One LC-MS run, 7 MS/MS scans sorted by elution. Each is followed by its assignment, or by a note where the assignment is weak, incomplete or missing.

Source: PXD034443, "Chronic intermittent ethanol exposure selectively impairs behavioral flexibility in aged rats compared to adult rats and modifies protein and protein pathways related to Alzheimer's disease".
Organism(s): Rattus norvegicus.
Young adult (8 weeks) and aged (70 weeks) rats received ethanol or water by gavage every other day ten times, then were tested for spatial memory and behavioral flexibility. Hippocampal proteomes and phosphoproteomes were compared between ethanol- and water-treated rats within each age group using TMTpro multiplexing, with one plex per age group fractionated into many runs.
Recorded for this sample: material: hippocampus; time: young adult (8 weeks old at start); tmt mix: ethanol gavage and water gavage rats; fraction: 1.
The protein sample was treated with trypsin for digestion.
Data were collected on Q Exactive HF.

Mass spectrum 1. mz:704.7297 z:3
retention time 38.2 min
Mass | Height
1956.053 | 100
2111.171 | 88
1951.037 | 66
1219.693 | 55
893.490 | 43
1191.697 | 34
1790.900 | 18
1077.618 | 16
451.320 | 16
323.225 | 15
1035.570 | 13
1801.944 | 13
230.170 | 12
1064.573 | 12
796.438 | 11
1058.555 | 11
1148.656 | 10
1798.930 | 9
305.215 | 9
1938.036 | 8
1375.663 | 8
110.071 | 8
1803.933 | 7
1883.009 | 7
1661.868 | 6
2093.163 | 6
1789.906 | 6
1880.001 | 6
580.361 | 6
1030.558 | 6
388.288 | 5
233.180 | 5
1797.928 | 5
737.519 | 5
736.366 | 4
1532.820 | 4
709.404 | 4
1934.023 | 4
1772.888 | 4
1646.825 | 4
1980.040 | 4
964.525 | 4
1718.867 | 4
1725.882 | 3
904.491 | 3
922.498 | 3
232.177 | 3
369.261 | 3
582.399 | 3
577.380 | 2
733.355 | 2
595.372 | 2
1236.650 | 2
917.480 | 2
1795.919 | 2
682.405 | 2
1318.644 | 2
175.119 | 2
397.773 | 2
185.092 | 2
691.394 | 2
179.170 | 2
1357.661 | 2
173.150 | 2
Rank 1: (+304.21)-K(+304.21)GEGD(-18.01)AAPSEEK(+304.21)
Estimated confidence: tentative
Lower-ranked matches: (+304.21)-K(+304.21)GE(-18.01)GDAAPSEEK(+304.21) (tentative)
Labelled peaks for the leading candidate: [(305.215, "cleaved tag"), (369.261, "b1++"), (397.773, "b2++"), (451.320, "y1+"), (580.361, "y2+"), (691.394, "y3-H2O+"), (709.404, "y3+"), (737.519, "b1+"), (796.438, "y4+"), (893.490, "y5+"), (964.525, "y6+"), (1035.570, "y7+"), (1077.618, "b5+"), (1148.656, "b6+"), (1191.697, "a7+"), (1219.693, "b7+"), (1318.644, "y10+"), (1357.661, "y11-H2O+"), (1375.663, "y11+"), (1532.820, "b10+"), (1661.868, "b11+")]

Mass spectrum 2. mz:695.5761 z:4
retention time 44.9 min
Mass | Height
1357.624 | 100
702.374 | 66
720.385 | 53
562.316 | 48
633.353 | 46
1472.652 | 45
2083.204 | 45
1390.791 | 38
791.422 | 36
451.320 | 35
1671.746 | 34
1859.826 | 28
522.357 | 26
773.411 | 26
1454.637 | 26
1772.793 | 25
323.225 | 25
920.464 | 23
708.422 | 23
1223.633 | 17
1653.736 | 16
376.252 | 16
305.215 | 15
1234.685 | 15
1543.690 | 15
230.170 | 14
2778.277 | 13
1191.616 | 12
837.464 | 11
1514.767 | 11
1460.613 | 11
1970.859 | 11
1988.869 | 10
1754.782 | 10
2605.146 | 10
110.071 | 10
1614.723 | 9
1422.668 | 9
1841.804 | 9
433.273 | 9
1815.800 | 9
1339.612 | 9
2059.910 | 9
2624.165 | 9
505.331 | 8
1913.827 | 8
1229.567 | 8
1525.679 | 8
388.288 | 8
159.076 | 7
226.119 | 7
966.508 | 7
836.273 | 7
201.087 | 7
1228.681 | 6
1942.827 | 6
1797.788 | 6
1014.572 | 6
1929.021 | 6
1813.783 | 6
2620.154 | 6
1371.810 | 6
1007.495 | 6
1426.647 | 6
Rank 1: (+304.21)-AGEASAESTGAADGAPQEEGEAK(+304.21) with a calcium ion in place of two protons (+37.947 Da); the site is not settled
Estimated confidence: fairly confident
Labelled peaks: [(159.076, "AS internal"), (201.087, "EA internal"), (226.119, "PQ internal"), (305.215, "cleaved tag"), (376.252, "b1+"), (433.273, "b2+"), (451.320, "y1+"), (505.331, "y2-NH3+"), (522.357, "y2+"), (562.316, "b3+"), (633.353, "b4+"), (702.374, "b5-H2O+"), (708.422, "y4+"), (720.385, "b5+"), (773.411, "b6-H2O+"), (791.422, "b6+"), (837.464, "y5+"), (920.464, "b7+"), (966.508, "y6+"), (1007.495, "b8+"), (1191.616, "y8+"), (1454.637, "y11-H2O+"), (1460.613, "b13+"), (1472.652, "y11+"), (1525.679, "y12-H2O+"), (1543.690, "y12+"), (1614.723, "y13+"), (1653.736, "y14-H2O+"), (1671.746, "y14+"), (1754.782, "y15-H2O+"), (1772.793, "y15+"), (1813.783, "b17+"), (1841.804, "y16-H2O+"), (1859.826, "y16+"), (1942.827, "b18+"), (1970.859, "y17-H2O+"), (1988.869, "y17+"), (2059.910, "y18+")]

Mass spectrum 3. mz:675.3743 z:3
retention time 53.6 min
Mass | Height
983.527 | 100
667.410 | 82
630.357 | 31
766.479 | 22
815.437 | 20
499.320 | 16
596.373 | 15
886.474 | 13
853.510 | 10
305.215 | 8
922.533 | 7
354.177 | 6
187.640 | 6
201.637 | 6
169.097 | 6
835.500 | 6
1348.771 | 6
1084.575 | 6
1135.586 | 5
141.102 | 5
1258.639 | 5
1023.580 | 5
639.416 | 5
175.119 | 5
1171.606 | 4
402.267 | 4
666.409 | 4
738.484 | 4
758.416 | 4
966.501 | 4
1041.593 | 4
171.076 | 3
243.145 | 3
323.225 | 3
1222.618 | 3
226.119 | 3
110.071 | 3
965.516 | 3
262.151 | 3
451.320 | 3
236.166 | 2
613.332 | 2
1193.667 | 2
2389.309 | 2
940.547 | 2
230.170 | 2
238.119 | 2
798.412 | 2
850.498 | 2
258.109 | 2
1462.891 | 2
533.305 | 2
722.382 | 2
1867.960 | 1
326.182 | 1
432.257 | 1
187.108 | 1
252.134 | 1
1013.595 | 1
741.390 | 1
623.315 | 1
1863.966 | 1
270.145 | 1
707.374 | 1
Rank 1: (+304.21)-PPPAVSSTPAGQPTAVSR
Estimated confidence: confident
Elemental formula: C82[13C]7H147N23[15N]2O28; Mass error: -0.6 ppm; Bonds covered: 16 of 17
Labelled peaks: [(141.102, "PA-CO internal"), (169.097, "PA internal"), (175.119, "y1+"), (187.108, "VS internal"), (226.119, "QP internal"), (252.134, "TPA-H2O internal"), (262.151, "y2+"), (270.145, "TPA internal"), (305.215, "cleaved tag"), (354.177, "PAGQ internal"), (402.267, "b1+"), (432.257, "y4+"), (499.320, "b2+"), (533.305, "y5+"), (596.373, "b3+"), (613.332, "y6-NH3+"), (630.357, "y6+"), (639.416, "a4+"), (667.410, "b4+"), (738.484, "a5+"), (741.390, "y7-NH3+"), (758.416, "y7+"), (766.479, "b5+"), (798.412, "y8-NH3+"), (815.437, "y8+"), (835.500, "b6-H2O+"), (853.510, "b6+"), (886.474, "y9+"), (922.533, "b7-H2O+"), (940.547, "b7+"), (965.516, "y10-H2O+"), (966.501, "y10-NH3+"), (983.527, "y10+"), (1013.595, "a8+"), (1023.580, "b8-H2O+"), (1041.593, "b8+"), (1084.575, "y11+"), (1171.606, "y12+"), (1258.639, "y13+")]

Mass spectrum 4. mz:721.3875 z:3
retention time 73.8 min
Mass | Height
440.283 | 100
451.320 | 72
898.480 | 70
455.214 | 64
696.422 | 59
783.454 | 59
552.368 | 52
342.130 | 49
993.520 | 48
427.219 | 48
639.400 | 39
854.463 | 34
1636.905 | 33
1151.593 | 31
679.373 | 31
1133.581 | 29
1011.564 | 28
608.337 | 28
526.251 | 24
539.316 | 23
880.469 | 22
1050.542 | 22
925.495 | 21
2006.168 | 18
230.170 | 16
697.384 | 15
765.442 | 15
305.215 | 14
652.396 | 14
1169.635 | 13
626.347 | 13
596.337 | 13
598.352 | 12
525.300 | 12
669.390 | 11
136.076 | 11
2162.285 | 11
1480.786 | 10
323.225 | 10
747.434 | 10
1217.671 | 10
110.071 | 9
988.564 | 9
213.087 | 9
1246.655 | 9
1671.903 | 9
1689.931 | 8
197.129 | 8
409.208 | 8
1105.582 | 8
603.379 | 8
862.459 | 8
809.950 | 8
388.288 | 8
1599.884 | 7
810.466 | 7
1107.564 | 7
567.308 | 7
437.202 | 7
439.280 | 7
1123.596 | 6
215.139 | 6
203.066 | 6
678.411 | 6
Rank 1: (+304.21)-Q(-17.03)TEIAYGTLDSGSTK(+304.21)
Estimated confidence: leaning
Labelled peaks: [(136.076, "imm. Y"), (197.129, "TL-H2O internal"), (203.066, "DS internal"), (215.139, "TL internal"), (305.215, "cleaved tag"), (451.320, "y1+"), (552.368, "y2+"), (639.400, "y3+"), (678.411, "y4-H2O+"), (696.422, "y4+"), (765.442, "y5-H2O+"), (783.454, "y5+"), (880.469, "y6-H2O+"), (898.480, "y6+"), (993.520, "b6+"), (1011.564, "y7+"), (1050.542, "b7+"), (1123.596, "a8+"), (1133.581, "b8-H2O+"), (1151.593, "b8+"), (1169.635, "y9+"), (1246.655, "b9-H2O+")]

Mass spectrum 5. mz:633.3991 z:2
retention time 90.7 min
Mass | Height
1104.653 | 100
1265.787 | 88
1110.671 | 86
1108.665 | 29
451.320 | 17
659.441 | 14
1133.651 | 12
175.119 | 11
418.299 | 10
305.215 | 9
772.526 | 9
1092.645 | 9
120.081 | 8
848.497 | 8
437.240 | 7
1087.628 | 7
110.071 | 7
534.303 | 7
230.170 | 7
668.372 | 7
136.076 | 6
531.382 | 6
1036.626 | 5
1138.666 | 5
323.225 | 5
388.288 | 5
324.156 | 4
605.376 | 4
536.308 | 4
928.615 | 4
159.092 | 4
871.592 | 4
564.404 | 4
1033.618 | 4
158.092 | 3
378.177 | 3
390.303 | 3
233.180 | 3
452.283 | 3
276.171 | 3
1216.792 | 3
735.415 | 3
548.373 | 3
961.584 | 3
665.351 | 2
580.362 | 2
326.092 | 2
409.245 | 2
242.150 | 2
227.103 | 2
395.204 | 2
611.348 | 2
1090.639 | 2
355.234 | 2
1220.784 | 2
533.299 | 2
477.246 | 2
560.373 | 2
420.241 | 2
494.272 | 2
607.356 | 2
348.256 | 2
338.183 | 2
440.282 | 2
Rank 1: (+304.21)-LLQIVGYR
Estimated confidence: confident
Elemental formula: C53[13C]7H101N13[15N]2O14; Mass error: +0.7 ppm; Bonds covered: 7 of 7
Labelled peaks: [(136.076, "imm. Y"), (158.092, "y1-NH3+"), (175.119, "y1+"), (305.215, "cleaved tag"), (338.183, "y2+"), (378.177, "y3-NH3+"), (390.303, "a1+"), (395.204, "y3+"), (418.299, "b1+"), (477.246, "y4-NH3+"), (494.272, "y4+"), (531.382, "b2+"), (607.356, "y5+"), (659.441, "b3+"), (735.415, "y6+"), (772.526, "b4+"), (848.497, "y7+"), (871.592, "b5+"), (928.615, "b6+"), (1265.787, "parent+")]

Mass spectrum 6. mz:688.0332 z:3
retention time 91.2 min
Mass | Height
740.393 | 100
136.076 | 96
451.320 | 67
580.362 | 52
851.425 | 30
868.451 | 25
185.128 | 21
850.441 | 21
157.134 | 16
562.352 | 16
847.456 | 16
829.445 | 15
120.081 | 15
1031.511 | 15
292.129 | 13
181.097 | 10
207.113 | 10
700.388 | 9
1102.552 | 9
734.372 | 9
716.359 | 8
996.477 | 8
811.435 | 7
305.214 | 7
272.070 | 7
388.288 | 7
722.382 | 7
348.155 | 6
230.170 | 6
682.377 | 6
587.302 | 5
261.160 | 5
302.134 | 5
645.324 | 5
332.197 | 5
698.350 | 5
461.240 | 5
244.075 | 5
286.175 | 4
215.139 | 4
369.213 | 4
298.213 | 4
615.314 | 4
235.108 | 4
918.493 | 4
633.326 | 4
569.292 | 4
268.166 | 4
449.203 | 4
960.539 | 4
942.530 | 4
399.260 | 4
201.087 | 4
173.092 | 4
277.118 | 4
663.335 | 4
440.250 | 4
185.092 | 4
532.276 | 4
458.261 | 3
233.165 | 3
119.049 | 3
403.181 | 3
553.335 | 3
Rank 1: LALTTAEFLAYQC(+57.02)EK(+304.21)
Estimated confidence: confident
Elemental formula: C87[13C]7H149N19[15N]2O28S; Mass error: +0.0 ppm; Bonds covered: 11 of 14
Labelled peaks: [(120.081, "imm. F"), (136.076, "imm. Y"), (157.134, "a2+"), (173.092, "TA internal"), (185.128, "b2+"), (201.087, "AE internal"), (207.113, "AY-CO internal"), (215.139, "LT internal"), (233.165, "FL-CO internal"), (235.108, "AY internal"), (261.160, "FL internal"), (268.166, "ALT-H2O internal"), (277.118, "EF internal"), (286.175, "ALT internal"), (292.129, "YQ internal"), (298.213, "b3+"), (302.134, "TAE internal"), (305.214, "cleaved tag"), (332.197, "FLA internal"), (348.155, "AEF internal"), (399.260, "b4+"), (403.181, "TTAE internal"), (449.203, "TAEF internal"), (451.320, "y1+"), (461.240, "AEFL internal"), (553.335, "b6-H2O+"), (562.352, "y2-H2O+"), (580.362, "y2+"), (682.377, "b7-H2O+"), (700.388, "b7+"), (722.382, "y3-H2O+"), (740.393, "y3+"), (829.445, "b8-H2O+"), (847.456, "b8+"), (850.441, "y4-H2O+"), (851.425, "y4-NH3+"), (868.451, "y4+"), (942.530, "b9-H2O+"), (960.539, "b9+"), (1031.511, "y5+"), (1102.552, "y6+")]

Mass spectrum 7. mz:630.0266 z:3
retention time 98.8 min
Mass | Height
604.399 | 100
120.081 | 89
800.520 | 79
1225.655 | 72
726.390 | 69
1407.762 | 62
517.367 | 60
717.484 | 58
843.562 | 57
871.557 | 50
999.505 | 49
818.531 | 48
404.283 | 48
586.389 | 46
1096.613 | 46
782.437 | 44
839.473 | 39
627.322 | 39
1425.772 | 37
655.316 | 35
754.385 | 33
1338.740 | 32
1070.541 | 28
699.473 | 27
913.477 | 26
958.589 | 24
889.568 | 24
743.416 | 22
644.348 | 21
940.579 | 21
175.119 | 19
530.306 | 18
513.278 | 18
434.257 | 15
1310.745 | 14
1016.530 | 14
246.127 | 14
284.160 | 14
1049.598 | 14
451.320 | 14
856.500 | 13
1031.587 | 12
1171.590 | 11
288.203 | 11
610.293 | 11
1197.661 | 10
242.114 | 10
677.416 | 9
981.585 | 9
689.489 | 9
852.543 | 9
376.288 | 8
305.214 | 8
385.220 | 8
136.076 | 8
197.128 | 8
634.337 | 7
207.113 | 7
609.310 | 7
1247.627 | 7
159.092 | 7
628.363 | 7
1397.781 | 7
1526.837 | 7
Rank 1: none found